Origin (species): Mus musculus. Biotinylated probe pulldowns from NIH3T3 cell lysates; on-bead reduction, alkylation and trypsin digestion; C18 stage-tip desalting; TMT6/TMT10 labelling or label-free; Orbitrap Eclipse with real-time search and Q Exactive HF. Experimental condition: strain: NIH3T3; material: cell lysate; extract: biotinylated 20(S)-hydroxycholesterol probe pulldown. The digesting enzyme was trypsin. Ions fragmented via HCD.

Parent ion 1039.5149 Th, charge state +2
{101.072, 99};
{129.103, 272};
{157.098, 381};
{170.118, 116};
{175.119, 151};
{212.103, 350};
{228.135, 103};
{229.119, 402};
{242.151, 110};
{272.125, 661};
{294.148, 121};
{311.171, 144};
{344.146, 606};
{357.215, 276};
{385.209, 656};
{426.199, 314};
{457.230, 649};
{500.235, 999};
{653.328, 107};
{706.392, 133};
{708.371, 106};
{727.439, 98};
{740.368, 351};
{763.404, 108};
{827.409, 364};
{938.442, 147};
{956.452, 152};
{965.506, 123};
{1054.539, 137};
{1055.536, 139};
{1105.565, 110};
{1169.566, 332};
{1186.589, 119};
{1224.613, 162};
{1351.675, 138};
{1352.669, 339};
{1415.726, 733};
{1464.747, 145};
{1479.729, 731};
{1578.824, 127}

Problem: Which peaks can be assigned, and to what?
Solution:
294.15	y2 +M[+15.9949]K
827.41	y7
1054.54	y9 +VQ
1169.57	y10 +D
1479.73	y13 +PNV
740.37	y13²⁺
157.10	b1 +[+43.0058]-L
272.13	b2 +D
385.21	b3 +I
500.24	b4 +D
706.39	y6-CH4SO
938.44	y8-NH3
1415.73	y13-CH4SO
708.37	y13-CH4SO²⁺
1105.57	b10-H2O
129.10	a1
357.22	a3
212.10	PN internal
228.14	VQ internal
229.12	DI internal
311.17	VPN internal
344.15	DID internal
426.20	DVPN internal
653.33	PNVDVQ internal
101.07	imm Q
1055.54	y9 iso1

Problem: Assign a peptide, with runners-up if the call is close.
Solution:
1. [+43.0058]-LDIDVPNVDVQGPELHM[+15.9949]K, fairly high

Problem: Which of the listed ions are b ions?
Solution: b1, b2, b3 and b4.

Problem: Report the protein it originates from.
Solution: AHNAK nucleoprotein (Ahnak, E9Q616), residues 858 to 875.

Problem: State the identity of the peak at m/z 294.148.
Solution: Identity of m/z 294.148: y2 - the last 2 residues (MK), charge 1+.